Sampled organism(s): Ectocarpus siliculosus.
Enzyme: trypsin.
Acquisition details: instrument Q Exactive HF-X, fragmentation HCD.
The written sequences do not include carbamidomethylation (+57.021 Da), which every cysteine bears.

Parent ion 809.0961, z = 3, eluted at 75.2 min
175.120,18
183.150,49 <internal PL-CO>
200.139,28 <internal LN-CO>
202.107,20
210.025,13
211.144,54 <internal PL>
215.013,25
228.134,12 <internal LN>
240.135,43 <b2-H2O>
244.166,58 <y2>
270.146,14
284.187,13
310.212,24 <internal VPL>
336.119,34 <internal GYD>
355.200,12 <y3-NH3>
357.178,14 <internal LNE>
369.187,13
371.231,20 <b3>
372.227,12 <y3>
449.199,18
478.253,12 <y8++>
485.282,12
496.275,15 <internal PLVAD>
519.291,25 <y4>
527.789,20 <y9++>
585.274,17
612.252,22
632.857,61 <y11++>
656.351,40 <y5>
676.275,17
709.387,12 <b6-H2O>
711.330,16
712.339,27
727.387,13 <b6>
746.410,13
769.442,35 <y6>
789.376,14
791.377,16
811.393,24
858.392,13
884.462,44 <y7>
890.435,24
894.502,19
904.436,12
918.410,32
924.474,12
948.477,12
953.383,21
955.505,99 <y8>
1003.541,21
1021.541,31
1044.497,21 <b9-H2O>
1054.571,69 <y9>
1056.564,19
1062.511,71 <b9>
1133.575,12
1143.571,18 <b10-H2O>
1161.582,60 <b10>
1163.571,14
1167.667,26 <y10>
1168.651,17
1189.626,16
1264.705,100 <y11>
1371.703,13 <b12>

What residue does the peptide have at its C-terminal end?
It is lysine (K).

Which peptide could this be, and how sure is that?
EKLNELGYDVPLVADIHFQPK
Confidence: very high

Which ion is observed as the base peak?
The peak at m/z 1264.705 is assigned to y11, which represents the last 11 residues (PLVADIHFQPK), charge 1+.

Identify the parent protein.
4-hydroxy-3-methylbut-2-en-1-yl diphosphate synthase (ferredoxin), chloroplastic (HDS, D7FRY5), residues 97 to 117.

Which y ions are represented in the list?
y2, y3, y4, y5, y6, y7, y8, y9, y10 and y11.

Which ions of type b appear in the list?
b3, b6, b9, b10 and b12.